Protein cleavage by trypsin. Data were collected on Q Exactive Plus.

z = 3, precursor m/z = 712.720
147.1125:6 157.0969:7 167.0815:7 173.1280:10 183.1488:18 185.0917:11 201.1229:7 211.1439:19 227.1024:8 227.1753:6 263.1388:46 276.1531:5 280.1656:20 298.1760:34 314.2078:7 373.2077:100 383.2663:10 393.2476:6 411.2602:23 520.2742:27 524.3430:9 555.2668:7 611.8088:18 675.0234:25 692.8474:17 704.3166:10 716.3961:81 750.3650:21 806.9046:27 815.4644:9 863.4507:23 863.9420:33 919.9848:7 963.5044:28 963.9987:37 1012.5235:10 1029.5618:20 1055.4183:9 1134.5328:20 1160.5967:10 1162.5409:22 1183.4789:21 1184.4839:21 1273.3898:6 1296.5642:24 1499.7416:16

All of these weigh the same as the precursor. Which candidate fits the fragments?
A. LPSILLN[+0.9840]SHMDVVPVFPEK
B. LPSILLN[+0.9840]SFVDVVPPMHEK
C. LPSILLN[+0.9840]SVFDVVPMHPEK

Selected: A, LPSILLN[+0.9840]SHMDVVPVFPEK.

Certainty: high, 99%
Marked peaks: 147.1125: y1; 157.0969: internal PS-CO; 167.0815: internal PS-H2O; 173.1280: internal SI-CO; 183.1488: a2; 185.0917: internal PS; 201.1229: internal SI; 211.1439: b2; 227.1024: internal PE; 227.1753: internal IL; 276.1531: y2; 280.1656: b3-H2O; 298.1760: b3; 314.2078: internal SIL; 373.2077: y3; 383.2663: a4; 393.2476: b4-H2O; 411.2602: b4; 520.2742: y4; 524.3430: b5; 611.8088: b11 2+; 675.0234: y18 3+; 692.8474: y12 2+; 716.3961: y6; 750.3650: y13 2+; 806.9046: y14 2+; 815.4644: y7; 863.4507: y15 2+; 919.9848: y16 2+; 963.5044: y17 2+; 963.9987: y17 2+ M+1; 1012.5235: y9-NH3; 1029.5618: y9; 1160.5967: y10